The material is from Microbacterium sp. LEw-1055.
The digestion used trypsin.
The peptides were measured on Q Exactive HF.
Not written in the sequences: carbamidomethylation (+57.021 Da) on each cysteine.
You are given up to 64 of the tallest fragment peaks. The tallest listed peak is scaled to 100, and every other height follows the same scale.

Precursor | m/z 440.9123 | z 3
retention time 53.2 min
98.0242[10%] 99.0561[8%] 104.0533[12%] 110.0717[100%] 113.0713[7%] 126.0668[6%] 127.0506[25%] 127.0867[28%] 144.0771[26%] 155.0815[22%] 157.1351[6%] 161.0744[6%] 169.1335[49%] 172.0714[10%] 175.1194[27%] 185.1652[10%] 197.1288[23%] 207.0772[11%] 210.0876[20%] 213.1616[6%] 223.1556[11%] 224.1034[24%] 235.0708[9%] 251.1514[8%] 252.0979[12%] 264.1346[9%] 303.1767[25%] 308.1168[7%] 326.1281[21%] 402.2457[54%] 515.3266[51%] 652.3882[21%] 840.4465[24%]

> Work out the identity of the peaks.
110.0717 = imm(H), 402.2457 = y4+, 515.3266 = y5+, 169.1335 = internal-PV-CO, 127.0867 = internal-GP-CO, 175.1194 = y1+, 144.0771 = a2+, 303.1767 = y3+, 840.4465 = y8+, 197.1288 = internal-PV, 155.0815 = internal-GP, 326.1281 = internal-GMH, 652.3882 = y6+, 252.0979 = b3-NH3+, 104.0533 = imm(M), 223.1556 = internal-HL-CO, 185.1652 = internal-VL-CO, 172.0714 = b2+, 251.1514 = internal-HL, 213.1616 = internal-VL

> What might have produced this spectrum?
{"NGPVLGMHLVGAR": 0.99}

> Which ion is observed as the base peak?
That peak, m/z 110.0717, is imm(H): the immonium ion of histidine.

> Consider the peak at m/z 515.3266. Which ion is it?
mz=515.3266; ion=y5+; description=the last 5 residues (LVGAR), charge 1+

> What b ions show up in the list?
b2.